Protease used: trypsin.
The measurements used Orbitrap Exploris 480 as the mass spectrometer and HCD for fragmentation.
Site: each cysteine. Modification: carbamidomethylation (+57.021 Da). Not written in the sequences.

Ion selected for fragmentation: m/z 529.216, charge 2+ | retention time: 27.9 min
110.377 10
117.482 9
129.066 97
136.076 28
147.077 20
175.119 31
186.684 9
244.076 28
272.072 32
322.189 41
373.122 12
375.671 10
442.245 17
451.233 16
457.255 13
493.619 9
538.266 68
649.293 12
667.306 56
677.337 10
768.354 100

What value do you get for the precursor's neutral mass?
1056.417 Da, found by subtracting 1.00728 from the m/z and multiplying the difference by 2.

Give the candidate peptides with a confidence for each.
ECTESEFR - 99%

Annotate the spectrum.
y1	175.12
b2-H2O	272.07
y2	322.19
b3-H2O	373.12
y3	451.23
y4	538.27
y5-H2O	649.29
y5	667.31
y6	768.35